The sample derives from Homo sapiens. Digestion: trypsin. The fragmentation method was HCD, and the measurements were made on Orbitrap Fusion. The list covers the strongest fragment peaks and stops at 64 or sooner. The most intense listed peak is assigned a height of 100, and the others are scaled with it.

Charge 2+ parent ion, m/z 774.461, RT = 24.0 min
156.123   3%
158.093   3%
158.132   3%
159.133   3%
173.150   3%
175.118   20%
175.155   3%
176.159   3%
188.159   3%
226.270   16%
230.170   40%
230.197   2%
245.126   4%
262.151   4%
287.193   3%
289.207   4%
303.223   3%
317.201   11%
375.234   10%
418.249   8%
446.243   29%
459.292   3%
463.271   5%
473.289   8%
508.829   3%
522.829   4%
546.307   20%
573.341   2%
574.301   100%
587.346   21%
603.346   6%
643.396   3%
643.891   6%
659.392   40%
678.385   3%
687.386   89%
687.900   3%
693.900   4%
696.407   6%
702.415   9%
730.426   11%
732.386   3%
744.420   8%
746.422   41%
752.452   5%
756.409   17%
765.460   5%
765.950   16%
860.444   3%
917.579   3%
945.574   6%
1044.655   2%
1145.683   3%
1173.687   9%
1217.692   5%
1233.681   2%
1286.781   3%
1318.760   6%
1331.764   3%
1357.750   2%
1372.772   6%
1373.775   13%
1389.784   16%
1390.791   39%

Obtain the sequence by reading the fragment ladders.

Precursor: m/z 774.461; charge: 2+; neutral mass: 1546.907 Da.

Beginning at water plus a proton (19.018), read the y ions from the C-terminus:
y1 175.118: +156.100 = R
y2 262.151: +87.033 = S
y3 375.234: +113.083 = L/I
y5 603.346: +228.112 = possibly D + L/I, or E + V, or M + P
y6 732.386: +129.040 = E
y7 860.444: +128.058 = Q
y8 1217.692: +357.248 = K(+229.16)
Remaining mass between the last y ion and MH+: 330.22 = T with the terminal +229.16

b ions read from the N-terminal end; the starting point is a proton (1.007):
b? 945.574: +944.567 = a gap of unknown composition
b? 1044.655: +99.081 = V
b? 1173.687: +129.032 = E
b? 1286.781: +113.094 = L/I
Mass difference, last b ion to MH+ minus H2O: 243.12 = possibly R + S

The matching sequence is [+229.1629]-TK[+229.1629]QEVEISR, which has a calculated mass of 1546.908 Da. These steps cannot tell L from I.

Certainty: almost certain, 99%
Explained peaks: 175.12 -> y(1), 262.15 -> y(2), 375.23 -> y(3), 603.35 -> y(5), 732.39 -> y(6), 860.44 -> y(7), 1217.69 -> y(8), 945.57 -> b(4), 473.29 -> b(4)++, 1044.66 -> b(5), 522.83 -> b(5)++, 1173.69 -> b(6), 587.35 -> b(6)++, 1286.78 -> b(7), 643.89 -> b(7)++, 158.09 -> y(1)-NH3, 245.13 -> y(2)-NH3, 303.22 -> a(1), 917.58 -> a(4), 1145.68 -> a(6), 765.46 -> parent-H2O++, 765.95 -> parent-NH3++, 230.17 -> cleaved tag